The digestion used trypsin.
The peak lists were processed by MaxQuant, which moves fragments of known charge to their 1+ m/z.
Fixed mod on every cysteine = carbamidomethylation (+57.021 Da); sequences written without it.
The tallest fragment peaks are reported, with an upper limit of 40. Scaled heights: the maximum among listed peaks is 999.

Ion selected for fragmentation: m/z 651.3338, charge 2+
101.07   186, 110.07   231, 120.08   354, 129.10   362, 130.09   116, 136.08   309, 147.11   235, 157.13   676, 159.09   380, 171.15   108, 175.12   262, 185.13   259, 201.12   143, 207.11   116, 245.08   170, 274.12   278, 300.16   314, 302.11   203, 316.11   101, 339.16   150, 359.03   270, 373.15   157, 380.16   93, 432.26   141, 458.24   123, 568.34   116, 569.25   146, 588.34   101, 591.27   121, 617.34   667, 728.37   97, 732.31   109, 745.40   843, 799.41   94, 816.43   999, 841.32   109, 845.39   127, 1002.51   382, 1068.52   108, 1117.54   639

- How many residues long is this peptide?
  Residue count: 12.

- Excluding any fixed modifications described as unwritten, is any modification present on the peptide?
  No, none to report.

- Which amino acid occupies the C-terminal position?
  It is arginine (R).

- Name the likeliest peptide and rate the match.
  AIDWAQGQASVR, very high

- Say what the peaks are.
  101.07 (imm(Q)), 157.13 (a2), 159.09 (imm(W)), 175.12 (y1), 185.13 (b2), 274.12 (internal DW-CO), 300.16 (b3), 302.11 (internal DW), 373.15 (internal DWA), 432.26 (y4), 617.34 (y6), 728.37 (y7-NH3), 745.40 (y7), 799.41 (y8-NH3), 816.43 (y8), 1002.51 (y9), 1117.54 (y10)